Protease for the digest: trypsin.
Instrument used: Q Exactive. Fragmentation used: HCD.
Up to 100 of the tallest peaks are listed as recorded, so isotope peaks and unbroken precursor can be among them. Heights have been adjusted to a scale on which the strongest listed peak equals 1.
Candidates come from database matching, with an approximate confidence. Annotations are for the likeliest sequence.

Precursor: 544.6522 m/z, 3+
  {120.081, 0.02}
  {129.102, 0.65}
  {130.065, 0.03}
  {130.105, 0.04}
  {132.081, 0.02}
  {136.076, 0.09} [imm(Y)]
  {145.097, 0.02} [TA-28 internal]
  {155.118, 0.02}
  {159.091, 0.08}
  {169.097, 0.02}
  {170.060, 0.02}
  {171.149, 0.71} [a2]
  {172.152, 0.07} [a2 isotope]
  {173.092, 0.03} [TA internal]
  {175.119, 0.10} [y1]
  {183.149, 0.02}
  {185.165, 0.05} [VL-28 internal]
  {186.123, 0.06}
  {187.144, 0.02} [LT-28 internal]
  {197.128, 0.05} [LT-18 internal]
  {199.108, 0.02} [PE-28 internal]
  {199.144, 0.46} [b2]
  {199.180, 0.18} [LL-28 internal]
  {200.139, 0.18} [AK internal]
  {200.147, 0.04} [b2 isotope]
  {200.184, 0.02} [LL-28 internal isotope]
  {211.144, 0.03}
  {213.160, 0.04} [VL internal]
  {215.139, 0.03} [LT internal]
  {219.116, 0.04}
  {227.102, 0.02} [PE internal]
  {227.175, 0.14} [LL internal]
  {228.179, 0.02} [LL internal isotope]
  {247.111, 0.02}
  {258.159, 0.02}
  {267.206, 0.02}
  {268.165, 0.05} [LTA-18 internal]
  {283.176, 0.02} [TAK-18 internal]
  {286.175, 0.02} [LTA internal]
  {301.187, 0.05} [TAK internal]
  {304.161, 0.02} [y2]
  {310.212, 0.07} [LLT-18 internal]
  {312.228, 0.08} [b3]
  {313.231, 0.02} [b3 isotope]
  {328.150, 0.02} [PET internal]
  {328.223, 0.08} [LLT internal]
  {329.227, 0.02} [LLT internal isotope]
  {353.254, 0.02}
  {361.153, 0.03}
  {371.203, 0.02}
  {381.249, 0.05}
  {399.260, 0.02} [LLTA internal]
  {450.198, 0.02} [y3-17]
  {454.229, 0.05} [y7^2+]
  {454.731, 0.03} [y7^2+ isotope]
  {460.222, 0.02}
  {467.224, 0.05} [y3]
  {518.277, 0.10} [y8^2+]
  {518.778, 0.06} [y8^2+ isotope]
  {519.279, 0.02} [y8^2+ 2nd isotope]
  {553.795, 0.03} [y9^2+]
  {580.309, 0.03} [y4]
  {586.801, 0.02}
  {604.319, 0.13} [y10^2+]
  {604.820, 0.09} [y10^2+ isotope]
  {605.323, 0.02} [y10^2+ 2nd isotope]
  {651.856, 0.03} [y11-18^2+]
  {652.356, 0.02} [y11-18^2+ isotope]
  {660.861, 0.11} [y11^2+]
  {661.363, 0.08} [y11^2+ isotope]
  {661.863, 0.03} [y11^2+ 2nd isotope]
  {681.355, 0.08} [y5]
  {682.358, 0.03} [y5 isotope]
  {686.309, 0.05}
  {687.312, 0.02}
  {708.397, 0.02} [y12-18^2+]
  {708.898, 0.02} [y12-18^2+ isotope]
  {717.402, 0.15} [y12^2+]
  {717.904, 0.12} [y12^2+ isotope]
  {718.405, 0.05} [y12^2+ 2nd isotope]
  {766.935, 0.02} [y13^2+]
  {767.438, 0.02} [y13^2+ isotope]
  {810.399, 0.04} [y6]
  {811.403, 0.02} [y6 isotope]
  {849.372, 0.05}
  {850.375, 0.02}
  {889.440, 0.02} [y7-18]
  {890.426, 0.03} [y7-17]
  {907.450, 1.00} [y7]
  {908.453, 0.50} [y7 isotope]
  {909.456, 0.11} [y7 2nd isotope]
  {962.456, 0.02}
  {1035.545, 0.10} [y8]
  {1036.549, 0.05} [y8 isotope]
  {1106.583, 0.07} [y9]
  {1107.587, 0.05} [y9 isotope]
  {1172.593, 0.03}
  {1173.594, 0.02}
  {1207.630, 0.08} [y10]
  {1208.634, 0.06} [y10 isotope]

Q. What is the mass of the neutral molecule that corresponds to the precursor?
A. The calculation (m/z − 1.00728) × 3 returns 1630.935 Da.

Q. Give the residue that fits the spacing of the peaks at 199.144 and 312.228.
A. The observed gap, 113.084, agrees with the residue mass of leucine or isoleucine (L/I), 113.084.

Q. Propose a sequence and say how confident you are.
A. VVLLTAKPETIYER
How sure: 99%
Looks chimeric with: NVM(ox)VPLLYGEEHSK, 3+, precursor 544.61. Ions: 361.153 b3 | 371.203 y3 | 460.222 b4 | 686.309 y6 | 849.372 y7 | 962.456 y8 | 1172.593 y10